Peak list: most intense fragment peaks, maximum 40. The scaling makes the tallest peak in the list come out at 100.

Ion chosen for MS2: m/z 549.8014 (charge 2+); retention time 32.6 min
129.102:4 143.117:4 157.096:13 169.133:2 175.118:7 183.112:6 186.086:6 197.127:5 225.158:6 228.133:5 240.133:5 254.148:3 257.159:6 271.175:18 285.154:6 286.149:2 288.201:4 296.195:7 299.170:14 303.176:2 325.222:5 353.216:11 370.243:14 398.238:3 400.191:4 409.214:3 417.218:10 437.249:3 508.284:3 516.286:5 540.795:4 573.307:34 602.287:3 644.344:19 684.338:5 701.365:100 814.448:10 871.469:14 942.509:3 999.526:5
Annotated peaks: 175.12 (y1) | 303.18 (y2) | 417.22 (y3) | 516.29 (y4) | 573.31 (y5) | 644.34 (y6) | 701.37 (y7) | 814.45 (y8) | 871.47 (y9) | 942.51 (y10) | 999.53 (y11) | 157.10 (b2) | 228.13 (b3) | 285.15 (b4) | 398.24 (b5) | 286.15 (y2-NH3) | 400.19 (y3-NH3) | 684.34 (y7-NH3) | 437.25 (b6-H2O) | 508.28 (b7-H2O) | 129.10 (a2) | 257.16 (a4) | 370.24 (a5) | 540.80 (precursor-H2O^2+) | 186.09 (GAG internal) | 299.17 (GAGL internal)
Peptide: VGAGLGAGVNQR, very strong
Elemental formula: C45H79N17O15; Precursor error: -5.4 ppm; Protein match: Transcription factor SOX-2 (SOX2, P48431); Organism: Homo sapiens; Residues whose order the peaks leave open: none

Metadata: Sample species: Homo sapiens. The fragments were produced by HCD.